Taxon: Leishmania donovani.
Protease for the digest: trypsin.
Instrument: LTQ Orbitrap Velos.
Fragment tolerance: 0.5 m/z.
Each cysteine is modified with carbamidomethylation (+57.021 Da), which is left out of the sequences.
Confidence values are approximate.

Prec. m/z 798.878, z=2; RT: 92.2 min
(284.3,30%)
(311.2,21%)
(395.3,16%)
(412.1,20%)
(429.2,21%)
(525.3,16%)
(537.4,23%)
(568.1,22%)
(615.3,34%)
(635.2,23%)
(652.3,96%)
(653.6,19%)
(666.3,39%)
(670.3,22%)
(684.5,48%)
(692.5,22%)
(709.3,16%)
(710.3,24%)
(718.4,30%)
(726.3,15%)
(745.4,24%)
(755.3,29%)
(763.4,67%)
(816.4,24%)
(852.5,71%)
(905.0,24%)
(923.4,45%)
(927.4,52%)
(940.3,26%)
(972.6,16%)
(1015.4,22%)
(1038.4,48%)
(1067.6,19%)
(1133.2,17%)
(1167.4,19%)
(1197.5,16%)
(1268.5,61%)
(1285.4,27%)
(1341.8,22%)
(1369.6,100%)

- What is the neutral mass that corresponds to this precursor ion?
  1595.741 Da, found by subtracting 1.00728 from the m/z and multiplying the difference by 2.

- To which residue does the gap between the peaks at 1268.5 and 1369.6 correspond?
  Observed 101.1, residue mass 101.0, matched to threonine (T).

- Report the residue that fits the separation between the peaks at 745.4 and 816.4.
  Gap: 71.0 | Match: alanine (A) | Residue mass: 71.0

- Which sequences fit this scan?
  NLTTEDAAEGTEAFK - 99%

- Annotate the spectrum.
  b3-H2O 311.2
b4-H2O 412.1
y6-NH3 or y12(2+) 635.2
y6 652.3
b7 745.4
b8 816.4
y8 852.5
y9 923.4
b9-H2O 927.4
y10 1038.4
y11 1167.4
y12 1268.5
y13 1369.6